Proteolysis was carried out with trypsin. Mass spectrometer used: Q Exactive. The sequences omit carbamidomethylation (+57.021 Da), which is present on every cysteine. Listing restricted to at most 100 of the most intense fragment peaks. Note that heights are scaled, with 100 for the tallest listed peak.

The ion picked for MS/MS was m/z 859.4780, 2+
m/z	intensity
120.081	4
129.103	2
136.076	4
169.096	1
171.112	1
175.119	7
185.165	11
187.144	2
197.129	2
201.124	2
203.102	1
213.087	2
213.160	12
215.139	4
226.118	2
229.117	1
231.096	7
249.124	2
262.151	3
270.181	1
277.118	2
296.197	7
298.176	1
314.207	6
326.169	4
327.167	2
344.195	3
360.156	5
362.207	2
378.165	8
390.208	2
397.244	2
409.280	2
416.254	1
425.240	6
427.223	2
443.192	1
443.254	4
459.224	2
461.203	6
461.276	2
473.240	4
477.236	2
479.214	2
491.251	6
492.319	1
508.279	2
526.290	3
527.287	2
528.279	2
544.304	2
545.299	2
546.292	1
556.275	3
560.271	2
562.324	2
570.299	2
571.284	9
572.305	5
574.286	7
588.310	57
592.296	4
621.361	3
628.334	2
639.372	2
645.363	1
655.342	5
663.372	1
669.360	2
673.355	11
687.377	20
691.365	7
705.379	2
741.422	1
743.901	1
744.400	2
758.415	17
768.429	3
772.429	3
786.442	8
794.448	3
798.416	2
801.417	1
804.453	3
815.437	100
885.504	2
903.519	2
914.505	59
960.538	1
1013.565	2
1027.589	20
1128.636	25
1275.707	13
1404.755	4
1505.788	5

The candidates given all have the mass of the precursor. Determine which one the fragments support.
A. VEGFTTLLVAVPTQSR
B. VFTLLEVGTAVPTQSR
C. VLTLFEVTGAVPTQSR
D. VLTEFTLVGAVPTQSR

Result: D, VLTEFTLVGAVPTQSR. Series b and y, matched ions: 9 for A, 10 for B, 15 for C and 20 for D.

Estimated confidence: confident
Ions assigned: y1 at 175.12; y2 at 262.15; y3 at 390.21; y5 at 588.31; y6 at 687.38; y7 at 758.42; y8 at 815.44; y9 at 914.51; y10 at 1027.59; y11 at 1128.64; y12 at 1275.71; y13 at 1404.76; y14 at 1505.79; b2 at 213.16; b3 at 314.21; b4 at 443.25; b6 at 691.37; b7 at 804.45; b8 at 903.52; b9 at 960.54; y5-18 at 570.30; y5-17 at 571.28; y8-17 at 798.42; y14-18(2+) at 744.40; b3-18 at 296.20; b4-18 at 425.24; b5-18 at 572.31; b6-18 at 673.36; b7-18 at 786.44; b8-18 at 885.50; b10-18 at 1013.57; a2 at 185.17; a6 at 663.37; int AV at 171.11; int LT-28 at 187.14; int VP at 197.13; int TE-28 at 203.10; int TE-18 at 213.09; int LT at 215.14; int TE at 231.10; int FT at 249.12; int LVG at 270.18; int EF at 277.12; int VPT at 298.18; int PTQ at 327.17; int FTL-18 at 344.20; int TEF-18 at 360.16; int FTL at 362.21; int TEF at 378.17; int FTLV at 461.28; int TEFT at 479.21; int LTEF at 491.25; imm(F) at 120.08